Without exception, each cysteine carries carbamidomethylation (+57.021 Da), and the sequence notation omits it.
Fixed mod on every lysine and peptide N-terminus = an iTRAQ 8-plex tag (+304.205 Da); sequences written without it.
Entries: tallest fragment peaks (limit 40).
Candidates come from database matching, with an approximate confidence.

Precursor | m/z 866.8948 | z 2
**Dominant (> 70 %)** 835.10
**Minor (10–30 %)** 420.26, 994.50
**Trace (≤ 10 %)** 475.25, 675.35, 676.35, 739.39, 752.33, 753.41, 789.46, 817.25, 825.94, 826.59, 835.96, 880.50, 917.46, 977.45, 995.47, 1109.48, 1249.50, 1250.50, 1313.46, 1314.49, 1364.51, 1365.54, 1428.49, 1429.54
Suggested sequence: DGM[+15.9949]DNQGGYGSVGR
Confidence: fairly high
Modified residues: oxidation on M3 | Chemical formula: C62[13C]7H109N22[15N]O27S | Calculated mass: 1731.7789 Da | Matched intensity: 26% | Bonds covered: 4 of 13 | Protein match: Heterogeneous nuclear ribonucleoprotein H3 (Hnrnph3, D4ABK7) | Location: 288-301 | Measured neutral mass: 1731.775 Da
Interpreted peaks:
  475.25 y5
  752.33 y8
  994.50 y10
  1313.46 y13
  420.26 b1
  739.39 b4
  977.45 y10-NH3
  753.41 y8 iso1
  995.47 y10 iso1
  1314.49 y13 iso1

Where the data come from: Sample organism: Rattus rattus. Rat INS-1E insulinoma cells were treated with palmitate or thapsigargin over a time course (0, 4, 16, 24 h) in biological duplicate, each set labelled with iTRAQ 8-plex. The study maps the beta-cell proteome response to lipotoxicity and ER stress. Sample conditions: material: INS-1E insulinoma cells; strain: INS-1E. Protease used: trypsin. Recorded with CID fragmentation (instrument: LTQ Orbitrap Velos). The fragment scans are low resolution (about ±0.5 m/z).